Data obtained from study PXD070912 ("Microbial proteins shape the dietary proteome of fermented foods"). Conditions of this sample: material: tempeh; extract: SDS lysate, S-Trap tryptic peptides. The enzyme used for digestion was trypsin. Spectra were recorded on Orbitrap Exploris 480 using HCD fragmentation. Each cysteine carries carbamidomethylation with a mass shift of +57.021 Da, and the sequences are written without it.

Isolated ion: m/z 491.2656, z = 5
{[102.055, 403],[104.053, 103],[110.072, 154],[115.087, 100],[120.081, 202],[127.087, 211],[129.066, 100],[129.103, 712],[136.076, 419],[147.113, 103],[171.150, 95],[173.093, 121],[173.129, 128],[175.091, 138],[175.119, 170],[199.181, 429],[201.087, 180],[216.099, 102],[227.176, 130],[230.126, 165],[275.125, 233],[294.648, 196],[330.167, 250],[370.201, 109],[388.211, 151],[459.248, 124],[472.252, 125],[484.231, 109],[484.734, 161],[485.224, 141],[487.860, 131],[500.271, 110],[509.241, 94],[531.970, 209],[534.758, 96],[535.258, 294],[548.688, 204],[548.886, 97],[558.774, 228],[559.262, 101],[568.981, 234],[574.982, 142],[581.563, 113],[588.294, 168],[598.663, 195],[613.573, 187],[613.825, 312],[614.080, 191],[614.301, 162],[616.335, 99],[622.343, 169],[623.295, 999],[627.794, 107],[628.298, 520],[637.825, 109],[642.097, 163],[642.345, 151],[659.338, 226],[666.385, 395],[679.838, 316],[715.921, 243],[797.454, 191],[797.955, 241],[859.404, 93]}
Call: HHLAEAAEYVGQKTKEVGQKTK (fairly confident, 90%)
Modifications: none; Precursor mass error: +1.9 ppm; Share of listed intensity explained: 40%; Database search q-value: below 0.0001; Observed mass: 2451.292 Da; Order not shown by the fragments: G11-T21
Marked peaks: 102.055 (imm. E); 110.072 (imm. H); 129.103 (y1-H2O); 136.076 (imm. Y); 147.113 (y1); 230.126 (b4++); 275.125 (b2); 294.648 (b5++); 330.167 (b6++); 370.201 (b3-H2O); 388.211 (b3); 459.248 (b4); 487.860 (precursor-NH3^5); 531.970 (y14+++); 574.982 (y15+++); 588.294 (b5); 598.663 (y16+++); 622.343 (y17+++); 666.385 (y12++); 715.921 (y13++); 797.454 (y14++); 797.955 (y14++ isotope); 859.404 (b8)